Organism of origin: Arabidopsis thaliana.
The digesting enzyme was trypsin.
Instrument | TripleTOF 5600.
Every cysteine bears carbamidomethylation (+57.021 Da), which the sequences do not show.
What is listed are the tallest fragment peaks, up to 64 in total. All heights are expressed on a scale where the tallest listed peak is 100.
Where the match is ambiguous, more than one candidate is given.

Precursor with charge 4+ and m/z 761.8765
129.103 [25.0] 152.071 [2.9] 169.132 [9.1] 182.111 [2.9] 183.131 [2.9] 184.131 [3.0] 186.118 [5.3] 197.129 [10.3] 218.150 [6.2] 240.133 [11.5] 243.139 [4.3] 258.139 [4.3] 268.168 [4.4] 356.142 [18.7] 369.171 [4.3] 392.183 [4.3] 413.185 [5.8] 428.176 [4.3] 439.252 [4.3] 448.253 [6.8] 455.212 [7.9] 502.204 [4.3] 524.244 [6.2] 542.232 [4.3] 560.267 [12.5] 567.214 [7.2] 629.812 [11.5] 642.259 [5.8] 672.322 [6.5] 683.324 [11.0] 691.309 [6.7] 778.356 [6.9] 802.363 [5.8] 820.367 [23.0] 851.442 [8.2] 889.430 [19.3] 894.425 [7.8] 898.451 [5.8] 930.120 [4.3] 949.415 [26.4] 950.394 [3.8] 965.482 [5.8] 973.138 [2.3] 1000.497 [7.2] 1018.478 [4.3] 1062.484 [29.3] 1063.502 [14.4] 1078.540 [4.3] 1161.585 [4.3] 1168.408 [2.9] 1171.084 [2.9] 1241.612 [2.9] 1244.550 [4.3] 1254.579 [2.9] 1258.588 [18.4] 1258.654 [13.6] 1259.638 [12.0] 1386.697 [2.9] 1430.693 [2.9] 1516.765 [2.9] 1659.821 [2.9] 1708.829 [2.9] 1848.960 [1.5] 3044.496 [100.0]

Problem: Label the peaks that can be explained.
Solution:
y2 +AK 218.150
y7 820.367
y8 +E 949.415
y9 +I 1062.484
y10 +V 1161.585
y11 2+ +P 629.812
y12 +K 1386.697
y15 2+ +SVE 851.442
y17 2+ +EV 965.482
y19 2+ +PE 1078.540
y21 2+ +GK 1171.084
b8 889.430
b11 +PEE 1244.550
b12 2+ +V 672.322
b13 +S 1430.693
y1-H2O 129.103
y7-H2O 802.363
y11-NH3 1241.612
b2-H2O 240.133
b3-H2O 369.171
precursor 3044.496
internal-PEEV 455.212
internal-PVIEED 683.324

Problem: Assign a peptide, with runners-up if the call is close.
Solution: KEEDTTGKPEEVSVEKPVIEEDQTEAK
Confidence: 99%
Also possible: none

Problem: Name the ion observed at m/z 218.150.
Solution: m/z: 218.150 | Ion: y2 | Description: the last 2 residues (AK), charge 1+